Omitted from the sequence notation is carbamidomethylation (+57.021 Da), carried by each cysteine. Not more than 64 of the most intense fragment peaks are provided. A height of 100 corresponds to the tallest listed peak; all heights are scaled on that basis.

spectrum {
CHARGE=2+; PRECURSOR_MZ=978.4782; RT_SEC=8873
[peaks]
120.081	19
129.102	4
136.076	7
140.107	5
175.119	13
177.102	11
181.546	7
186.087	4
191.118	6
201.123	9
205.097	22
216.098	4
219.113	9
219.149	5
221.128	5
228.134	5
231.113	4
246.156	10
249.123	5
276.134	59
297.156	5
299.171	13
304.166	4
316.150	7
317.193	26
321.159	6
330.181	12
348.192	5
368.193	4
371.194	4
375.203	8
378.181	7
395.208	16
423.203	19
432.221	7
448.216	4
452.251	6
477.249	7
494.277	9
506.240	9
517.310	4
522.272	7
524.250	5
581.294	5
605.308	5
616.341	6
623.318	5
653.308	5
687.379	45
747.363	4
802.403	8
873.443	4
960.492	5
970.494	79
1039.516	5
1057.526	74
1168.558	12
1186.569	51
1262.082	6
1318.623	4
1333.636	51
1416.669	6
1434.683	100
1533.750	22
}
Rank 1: GFAFVTFESPADAK(prop)DAAR, probability 90%
Modifications: propionylation on K14
Chemical formula: C89H130N22O28
Precursor mass error: -0.3 ppm
Explained intensity: 82%
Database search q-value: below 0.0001
Observed mass: 1954.942 Da
Assigned peaks: y1+ (175.119), y2+ (246.156), y3+ (317.193), y4+ (432.221), y5+ (616.341), y6+ (687.379), y7+ (802.403), y8+ (873.443), y9+ (970.494), y10+ (1057.526), y11+ (1186.569), y12+ (1333.636), y13+ (1434.683), y14+ (1533.750), b2+ (205.097), b3+ (276.134), b4+ (423.203), b5+ (522.272), b6+ (623.318), y10-H2O+ (1039.516), y11-H2O+ (1168.558), y13-H2O+ (1416.669), b6-H2O+ (605.308), a2+ (177.102), a4+ (395.208), a5+ (494.277), int(FA-CO) (191.118), int(VT) (201.123), int(FA) (219.113), int(TF-CO) (221.128), int(TF-H2O) (231.113), int(TF) (249.123), int(FVT-H2O) (330.181), int(FVT) (348.192), int(DAK(prop)) (371.194), imm(F) (120.081)

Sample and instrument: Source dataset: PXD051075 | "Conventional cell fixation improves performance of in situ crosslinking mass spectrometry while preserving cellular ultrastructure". Species listed for the study: Escherichia coli and Homo sapiens. The sample: strain: A549; material: cells; treatment: no fixation; dose: 1 mM labeling reagent; time: 30 min labeling; medium: Ham's F-12K with 10% FBS. The proteins underwent trypsin digestion. Fragmentation was carried out by HCD, with Orbitrap Eclipse as the instrument.